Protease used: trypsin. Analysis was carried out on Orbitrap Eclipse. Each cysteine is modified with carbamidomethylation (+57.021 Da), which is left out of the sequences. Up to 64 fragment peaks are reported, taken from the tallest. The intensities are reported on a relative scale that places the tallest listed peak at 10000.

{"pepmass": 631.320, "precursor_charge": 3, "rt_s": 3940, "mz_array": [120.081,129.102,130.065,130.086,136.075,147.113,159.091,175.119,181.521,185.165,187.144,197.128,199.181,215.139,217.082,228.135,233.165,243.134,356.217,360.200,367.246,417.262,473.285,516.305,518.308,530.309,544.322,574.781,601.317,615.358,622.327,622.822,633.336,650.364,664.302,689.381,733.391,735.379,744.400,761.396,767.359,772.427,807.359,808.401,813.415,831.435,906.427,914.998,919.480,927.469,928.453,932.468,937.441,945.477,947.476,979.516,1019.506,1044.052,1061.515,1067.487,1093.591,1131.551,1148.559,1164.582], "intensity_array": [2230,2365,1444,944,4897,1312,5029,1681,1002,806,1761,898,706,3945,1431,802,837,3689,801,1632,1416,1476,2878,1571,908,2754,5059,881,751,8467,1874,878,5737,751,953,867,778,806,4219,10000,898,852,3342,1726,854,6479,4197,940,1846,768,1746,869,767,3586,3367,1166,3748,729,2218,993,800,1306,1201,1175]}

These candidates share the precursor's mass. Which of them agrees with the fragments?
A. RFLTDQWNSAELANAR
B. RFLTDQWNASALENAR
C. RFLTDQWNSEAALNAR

Selected: C, RFLTDQWNSEAALNAR. Matched b and y fragment ions: 15 for A, 11 for B and 17 for C.

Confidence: very high
Explained peaks: [(175.119, "y1"), (360.200, "y3"), (473.285, "y4"), (544.322, "y5"), (615.358, "y6"), (744.400, "y7"), (831.435, "y8"), (945.477, "y9"), (1131.551, "y10"), (417.262, "b3"), (518.308, "b4"), (633.336, "b5"), (761.396, "b6"), (947.476, "b7"), (1061.515, "b8"), (1148.559, "b9"), (574.781, "b9++"), (813.415, "y8-H2O"), (927.469, "y9-H2O"), (928.453, "y9-NH3"), (919.480, "a7"), (187.144, "int. LT-CO"), (197.128, "int. LT-H2O"), (215.139, "int. LT"), (217.082, "int. TD"), (228.135, "int. LN"), (120.081, "imm F"), (159.091, "imm W")]